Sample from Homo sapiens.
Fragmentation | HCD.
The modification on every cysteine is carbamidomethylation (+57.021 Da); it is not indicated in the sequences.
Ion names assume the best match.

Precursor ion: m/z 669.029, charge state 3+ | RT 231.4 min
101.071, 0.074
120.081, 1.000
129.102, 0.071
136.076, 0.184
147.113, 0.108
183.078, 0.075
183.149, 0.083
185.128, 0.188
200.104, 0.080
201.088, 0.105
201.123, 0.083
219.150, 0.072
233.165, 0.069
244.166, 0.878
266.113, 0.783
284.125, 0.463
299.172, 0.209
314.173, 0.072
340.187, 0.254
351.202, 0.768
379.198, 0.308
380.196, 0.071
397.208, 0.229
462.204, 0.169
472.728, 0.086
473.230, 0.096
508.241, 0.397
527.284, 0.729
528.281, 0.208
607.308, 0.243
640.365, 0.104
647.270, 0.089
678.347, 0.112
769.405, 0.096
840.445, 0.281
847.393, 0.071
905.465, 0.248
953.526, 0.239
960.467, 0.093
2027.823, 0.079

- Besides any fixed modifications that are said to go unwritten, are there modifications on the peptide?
  Yes, the peptide is modified: cyclisation to pyroglutamate on the N-terminus.

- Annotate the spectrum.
  147.113 is y1 +K, 244.166 is y2 +P, 527.284 is y5 +PAD, 640.365 is y6 +I, 769.405 is y7 +E, 840.445 is y8 +A, 953.526 is y9 +L, 266.113 is b3 +[-17.0265]-QGP, 379.198 is b4 +L, 508.241 is b5 +E, 607.308 is b6 +V, 678.347 is b7 +A, 905.465 is b9 +QV, 129.102 is y1-H2O, 351.202 is a4, 183.078 is AE-H2O internal, 185.128 is LA internal, 200.104 is AQ internal, 201.088 is AE internal, 284.125 is PAD internal, 299.172 is VAQ internal, 314.173 is LAE internal, 340.187 is PLE internal, 397.208 is GPLE internal, 101.071 is Imm-Q, 120.081 is Imm-F

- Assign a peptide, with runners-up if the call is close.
  [-17.0265]-QGPLEVAQVFLAEIPADPK
Confidence: 0.99
Lower-ranked matches: -

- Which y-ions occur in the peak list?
  y1, y2, y5, y6, y7, y8 and y9.

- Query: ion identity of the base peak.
  Ion: Imm-F. m/z: 120.081. Corresponds to the immonium ion of phenylalanine.

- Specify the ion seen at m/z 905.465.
  m/z 905.465 is assigned as b9, that is, the first 9 residues (QGPLEVAQV), charge 1+.